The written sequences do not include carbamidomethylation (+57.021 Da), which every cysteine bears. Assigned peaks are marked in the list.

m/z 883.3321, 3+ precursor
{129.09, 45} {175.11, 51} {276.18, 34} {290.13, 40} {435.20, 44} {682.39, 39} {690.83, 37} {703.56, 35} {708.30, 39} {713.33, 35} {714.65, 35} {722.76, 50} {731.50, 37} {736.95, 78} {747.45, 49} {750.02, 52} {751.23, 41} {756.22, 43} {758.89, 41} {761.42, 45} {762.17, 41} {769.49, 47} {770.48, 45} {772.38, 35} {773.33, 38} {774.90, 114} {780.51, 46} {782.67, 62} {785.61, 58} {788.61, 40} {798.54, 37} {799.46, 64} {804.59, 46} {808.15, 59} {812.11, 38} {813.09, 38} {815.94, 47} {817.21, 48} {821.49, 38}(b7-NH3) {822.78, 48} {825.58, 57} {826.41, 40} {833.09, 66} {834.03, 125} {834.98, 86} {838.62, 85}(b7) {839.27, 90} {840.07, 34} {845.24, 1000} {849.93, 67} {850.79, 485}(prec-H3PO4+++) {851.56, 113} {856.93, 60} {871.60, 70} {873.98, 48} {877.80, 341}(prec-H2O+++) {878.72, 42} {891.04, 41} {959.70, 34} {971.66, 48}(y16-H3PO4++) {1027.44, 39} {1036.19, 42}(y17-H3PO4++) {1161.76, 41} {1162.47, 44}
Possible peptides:
- QVDHENDDADREDEEHS[Phospho]QEDR	0.99
Monoisotopic mass: 2646.9692 Da
Share of listed intensity explained: 21%
Protein's organism: Homo sapiens

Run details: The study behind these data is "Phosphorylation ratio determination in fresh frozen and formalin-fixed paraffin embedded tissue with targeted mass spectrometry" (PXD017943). The sample was sourced from Homo sapiens. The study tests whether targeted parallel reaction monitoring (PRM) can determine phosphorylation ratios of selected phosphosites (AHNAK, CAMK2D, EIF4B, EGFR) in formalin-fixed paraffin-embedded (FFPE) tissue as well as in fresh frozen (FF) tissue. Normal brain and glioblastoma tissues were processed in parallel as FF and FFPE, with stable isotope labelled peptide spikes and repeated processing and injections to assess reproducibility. The experiment used Orbitrap Fusion Lumos as its mass spectrometer. Fragments were measured at unit resolution, so match them within 0.5 m/z.